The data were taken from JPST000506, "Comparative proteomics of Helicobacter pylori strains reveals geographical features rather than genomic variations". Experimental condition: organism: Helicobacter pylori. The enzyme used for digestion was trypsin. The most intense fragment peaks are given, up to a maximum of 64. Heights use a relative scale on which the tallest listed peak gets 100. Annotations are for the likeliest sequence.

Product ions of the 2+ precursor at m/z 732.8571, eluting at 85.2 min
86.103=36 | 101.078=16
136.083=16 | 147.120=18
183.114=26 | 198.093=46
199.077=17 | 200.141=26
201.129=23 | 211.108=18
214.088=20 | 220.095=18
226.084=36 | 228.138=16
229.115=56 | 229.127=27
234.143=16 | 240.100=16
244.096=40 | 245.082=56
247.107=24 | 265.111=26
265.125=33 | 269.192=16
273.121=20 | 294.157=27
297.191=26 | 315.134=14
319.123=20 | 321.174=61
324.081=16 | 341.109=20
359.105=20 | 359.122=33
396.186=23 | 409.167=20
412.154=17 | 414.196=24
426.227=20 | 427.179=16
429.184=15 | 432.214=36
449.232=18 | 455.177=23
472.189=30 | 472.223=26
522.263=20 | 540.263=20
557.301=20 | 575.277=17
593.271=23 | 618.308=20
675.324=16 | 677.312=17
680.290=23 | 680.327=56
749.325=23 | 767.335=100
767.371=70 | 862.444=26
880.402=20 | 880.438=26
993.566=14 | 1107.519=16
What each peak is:
y2 +SK	234.143
y3 +S	321.174
y4 +Q	449.232
y7 +SGS	680.327
y8 +S	767.335
y9 +L	880.438
b2 +LD	229.115
y4-NH3	432.214
y6-H2O	575.277
y8-H2O	749.325
b2-H2O	211.108
b4-NH3	455.177
Potential peptides:
  LDENLLSSGSQSSK: fairly high
Mods: none
Calculated mass: 1463.7104 Da
Explained intensity: 27%
Bond coverage: 7 of 13
Neutral mass: 1463.700 Da
Residues whose order the peaks leave open: L1-D2, E3-L5, S8-S10, S13-K14